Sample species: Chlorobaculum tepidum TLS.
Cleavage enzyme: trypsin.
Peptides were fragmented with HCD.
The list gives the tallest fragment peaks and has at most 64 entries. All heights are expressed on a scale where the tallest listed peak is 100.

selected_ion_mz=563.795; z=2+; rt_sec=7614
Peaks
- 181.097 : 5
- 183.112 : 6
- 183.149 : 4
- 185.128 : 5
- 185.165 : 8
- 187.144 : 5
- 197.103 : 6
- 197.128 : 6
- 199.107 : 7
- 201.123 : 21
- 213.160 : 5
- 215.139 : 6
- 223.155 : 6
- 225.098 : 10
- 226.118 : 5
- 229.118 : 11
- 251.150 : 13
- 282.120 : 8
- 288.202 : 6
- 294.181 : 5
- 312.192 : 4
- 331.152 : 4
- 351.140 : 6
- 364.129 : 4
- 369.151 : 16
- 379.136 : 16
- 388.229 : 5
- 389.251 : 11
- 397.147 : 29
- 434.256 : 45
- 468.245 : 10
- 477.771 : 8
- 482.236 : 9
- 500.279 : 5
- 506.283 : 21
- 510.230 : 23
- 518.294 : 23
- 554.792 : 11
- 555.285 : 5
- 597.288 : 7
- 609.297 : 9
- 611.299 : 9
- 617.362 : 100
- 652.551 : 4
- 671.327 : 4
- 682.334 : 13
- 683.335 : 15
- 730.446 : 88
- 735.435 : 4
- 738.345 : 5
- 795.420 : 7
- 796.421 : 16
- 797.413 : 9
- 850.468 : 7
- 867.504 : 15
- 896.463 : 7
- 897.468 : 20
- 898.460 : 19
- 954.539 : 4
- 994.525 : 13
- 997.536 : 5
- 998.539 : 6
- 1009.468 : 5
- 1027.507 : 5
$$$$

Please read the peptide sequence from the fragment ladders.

For the precursor at m/z 563.795 in charge state 2+, the neutral mass is 1125.575 Da.

The y series is read from the C-terminus and starts from water plus a proton (19.018):
y2 288.202: +269.184 = a gap, perhaps L/I + R
y3 389.251: +101.049 = T
y4 518.294: +129.043 = E
y5 617.362: +99.068 = V
y6 730.446: +113.084 = L/I
y7 867.504: +137.058 = H
y8 954.539: +87.035 = S
From the final y ion to the whole peptide (MH+): 172.04 = a gap, perhaps D + G

b ions: N-terminus first, starting mass one proton (1.007):
b ion 397.147: +396.140 = an unread stretch
b ion 510.230: +113.083 = L/I
b ion 609.297: +99.067 = V
b ion 738.345: +129.048 = E
Step from the final b ion to the whole peptide (MH+ - H2O): 370.23 = an unread stretch

These steps get as far as <172.04>SHLVET<269.184>, leaving the gaps open. Read L as L or I.

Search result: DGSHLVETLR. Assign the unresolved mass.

172.04 = DG (calculated 172.048)
269.184 = LR (calculated 269.185)
Peptide mass: 1125.578 Da (calculated).

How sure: secure, 99%
Peaks accounted for:
| m/z | ion |
|---|---|
| 185.165 | LV-CO internal |
| 187.144 | TL-CO internal |
| 197.103 | SH-CO internal |
| 197.128 | TL-H2O internal |
| 201.123 | VE-CO internal |
| 213.160 | LV internal |
| 215.139 | TL internal |
| 223.155 | HL-CO internal |
| 225.098 | SH internal |
| 229.118 | VE internal |
| 251.150 | HL internal |
| 282.120 | GSH internal |
| 288.202 | y2 |
| 369.151 | a4 |
| 379.136 | b4-H2O |
| 389.251 | y3 |
| 397.147 | b4 |
| 434.256 | y7++ |
| 477.771 | y8++ |
| 482.236 | a5 |
| 500.279 | y4-H2O |
| 506.283 | y9++ |
| 510.230 | b5 |
| 518.294 | y4 |
| 554.792 | parent-H2O++ |
| 555.285 | parent-NH3++ |
| 609.297 | b6 |
| 617.362 | y5 |
| 730.446 | y6 |
| 738.345 | b7 |
| 867.504 | y7 |
| 954.539 | y8 |
| 994.525 | y9-NH3 |